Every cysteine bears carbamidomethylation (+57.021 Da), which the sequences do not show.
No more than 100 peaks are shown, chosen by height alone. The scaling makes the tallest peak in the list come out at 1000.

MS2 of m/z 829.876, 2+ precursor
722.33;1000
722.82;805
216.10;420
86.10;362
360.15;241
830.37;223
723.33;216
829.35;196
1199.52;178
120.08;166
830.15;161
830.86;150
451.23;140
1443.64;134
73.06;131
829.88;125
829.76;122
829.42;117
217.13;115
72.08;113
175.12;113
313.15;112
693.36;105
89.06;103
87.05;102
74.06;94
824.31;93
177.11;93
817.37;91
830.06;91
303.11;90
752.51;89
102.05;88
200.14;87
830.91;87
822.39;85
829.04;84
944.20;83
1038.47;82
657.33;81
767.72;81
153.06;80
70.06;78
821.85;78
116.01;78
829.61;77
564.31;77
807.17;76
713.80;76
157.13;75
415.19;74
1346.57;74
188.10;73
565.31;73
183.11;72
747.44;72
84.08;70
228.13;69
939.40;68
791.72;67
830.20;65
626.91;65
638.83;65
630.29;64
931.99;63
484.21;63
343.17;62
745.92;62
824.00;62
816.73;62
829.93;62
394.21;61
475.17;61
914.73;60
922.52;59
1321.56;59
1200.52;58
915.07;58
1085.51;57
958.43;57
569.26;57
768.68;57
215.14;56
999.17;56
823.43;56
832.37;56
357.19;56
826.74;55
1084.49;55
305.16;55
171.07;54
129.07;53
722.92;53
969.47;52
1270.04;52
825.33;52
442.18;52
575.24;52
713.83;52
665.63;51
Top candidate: TNPFDDFEELFER - near certain, 99%
Elemental formula: C75H103N17O26
Monoisotopic mass: 1657.7260 Da
Intensity explained: 45%
Cleavages seen: 10 of 12
Organism: Haloferax mediterranei
Observed mass: 1657.737 Da
Residues whose order the peaks leave open: T1-N2, F11-E12
Fragment matches:
  175.12 y1
  451.23 y3
  564.31 y4
  693.36 y5
  822.39 y6
  969.47 y7
  1084.49 y8
  1199.52 y9
  1346.57 y10
  1443.64 y11
  722.33 y11 2+
  216.10 b2
  313.15 b3
  575.24 b5
  713.80 y11-NH3 2+
  188.10 a2
  360.15 int PFD
  70.06 imm(P)
  86.10 imm(L/I)
  87.05 imm(N)
  102.05 imm(E)
  120.08 imm(F)
  722.82 y11 2+ isotope
  723.33 y11 2+ 2nd isotope
  1200.52 y9 isotope

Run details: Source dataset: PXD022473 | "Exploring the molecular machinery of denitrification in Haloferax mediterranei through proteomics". The sample was obtained from Haloferax mediterranei ATCC 33500. Experimental condition: strain: R-4 (ATCC 33500); material: membrane fraction (detergent micelles); genotype: wild type; treatment: anaerobic with 50 mM nitrate (denitrifying); time: 6 days anaerobic incubation; medium: 20% salt water with 0.5% yeast extract; extract: Triton X-100 solubilised membrane proteins; method: reversed-phase peptide LC, positive ESI QTOF, Auto MS/MS. The proteins had been digested by trypsin. Precursor fragmentation: CID.